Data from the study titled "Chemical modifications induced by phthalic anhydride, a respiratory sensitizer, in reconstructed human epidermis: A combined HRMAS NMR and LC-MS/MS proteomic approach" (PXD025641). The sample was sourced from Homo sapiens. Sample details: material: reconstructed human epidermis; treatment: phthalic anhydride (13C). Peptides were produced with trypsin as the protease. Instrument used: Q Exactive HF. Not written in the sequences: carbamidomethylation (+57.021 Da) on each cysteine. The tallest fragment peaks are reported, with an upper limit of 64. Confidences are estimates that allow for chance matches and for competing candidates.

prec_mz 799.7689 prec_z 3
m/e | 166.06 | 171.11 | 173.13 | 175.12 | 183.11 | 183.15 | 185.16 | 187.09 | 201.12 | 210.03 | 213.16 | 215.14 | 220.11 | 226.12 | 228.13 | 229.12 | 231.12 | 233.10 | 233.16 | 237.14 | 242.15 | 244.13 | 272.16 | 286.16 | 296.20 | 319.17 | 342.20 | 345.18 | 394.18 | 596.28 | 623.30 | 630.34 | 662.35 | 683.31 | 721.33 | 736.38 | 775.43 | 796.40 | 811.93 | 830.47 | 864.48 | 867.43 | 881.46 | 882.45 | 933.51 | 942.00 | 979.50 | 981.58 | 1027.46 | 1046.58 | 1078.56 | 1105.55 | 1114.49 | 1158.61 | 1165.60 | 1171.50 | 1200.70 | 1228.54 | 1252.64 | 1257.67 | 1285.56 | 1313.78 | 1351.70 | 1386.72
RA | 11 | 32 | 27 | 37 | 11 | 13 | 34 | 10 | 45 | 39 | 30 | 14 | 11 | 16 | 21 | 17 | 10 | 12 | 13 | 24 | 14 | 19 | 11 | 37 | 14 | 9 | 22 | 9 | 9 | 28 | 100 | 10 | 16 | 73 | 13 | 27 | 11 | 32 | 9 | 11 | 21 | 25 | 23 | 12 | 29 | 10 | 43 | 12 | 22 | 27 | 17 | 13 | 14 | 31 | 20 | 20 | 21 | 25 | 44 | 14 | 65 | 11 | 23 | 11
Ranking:
  AVTDKFLSAIVSSVDKIPYGMR, confident, 99%
Mods: none | Molecular formula: C108H177N27O32S | Precursor mass error: +3.1 ppm | Matched intensity: 33% | Bond coverage: 15 of 21 | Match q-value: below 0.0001
Assignments: 171.11 [b2] | 175.12 [y1] | 272.16 [b3] | 345.18 [int. TDK] | 623.30 [y5] | 662.35 [b6] | 736.38 [y6] | 775.43 [b7] | 811.93 [y15^2] | 864.48 [y7] | 933.51 [b9] | 942.00 [y17^2] | 979.50 [y8] | 1046.58 [b10] | 1078.56 [y9] | 1165.60 [y10] | 1252.64 [y11] | 1351.70 [y12]